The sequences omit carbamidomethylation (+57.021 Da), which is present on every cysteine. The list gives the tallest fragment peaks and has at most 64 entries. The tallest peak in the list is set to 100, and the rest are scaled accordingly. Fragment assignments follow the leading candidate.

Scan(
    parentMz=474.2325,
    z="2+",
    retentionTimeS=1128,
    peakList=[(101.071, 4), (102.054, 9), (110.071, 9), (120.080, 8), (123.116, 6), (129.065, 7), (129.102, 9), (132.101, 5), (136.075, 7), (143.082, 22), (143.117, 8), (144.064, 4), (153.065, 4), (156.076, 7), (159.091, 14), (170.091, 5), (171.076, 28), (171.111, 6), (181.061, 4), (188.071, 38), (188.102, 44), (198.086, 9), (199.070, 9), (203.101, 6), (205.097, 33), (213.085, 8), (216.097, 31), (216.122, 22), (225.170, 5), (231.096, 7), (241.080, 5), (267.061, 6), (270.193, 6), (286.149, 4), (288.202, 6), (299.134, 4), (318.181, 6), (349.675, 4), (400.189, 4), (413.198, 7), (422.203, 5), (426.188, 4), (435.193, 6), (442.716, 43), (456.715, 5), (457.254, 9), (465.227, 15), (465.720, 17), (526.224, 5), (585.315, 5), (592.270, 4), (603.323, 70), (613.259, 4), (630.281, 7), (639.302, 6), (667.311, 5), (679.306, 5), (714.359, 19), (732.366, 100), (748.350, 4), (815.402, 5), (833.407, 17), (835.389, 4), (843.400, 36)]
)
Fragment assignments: 205.097 y1 | 318.181 y2 | 603.323 y4 | 732.366 y5 | 833.407 y6 | 216.097 b2 | 630.281 b5 | 457.254 y3-NH3 | 585.315 y4-H2O | 714.359 y5-H2O | 815.402 y6-H2O | 198.086 b2-H2O | 199.070 b2-NH3 | 613.259 b5-NH3 | 188.102 a2 | 465.227 parent-H2O++ | 465.720 parent-NH3++ | 203.101 internal-TE-CO | 213.085 internal-TE-H2O | 231.096 internal-TE | 270.193 internal-RL | 286.149 internal-ER | 102.054 imm. E | 159.091 imm. W
Peptide call: NTEERLW
How sure: 0.99
Modifications: none; Calculated mass: 946.4508 Da; Precursor mass error: -0.4 ppm; Bonds covered: 5 of 6; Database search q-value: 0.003; Source protein: Semenogelin-1 (SEMG1, P04279); Location: 161-167; Taxon: Homo sapiens

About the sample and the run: In terms of species, the sample is from Homo sapiens. Experimental condition: material: sperm; extract: acid-extracted protamines, gel bands of protamine 1 and 2. Digested with chymotrypsin. The measurements were made on Orbitrap Fusion Lumos.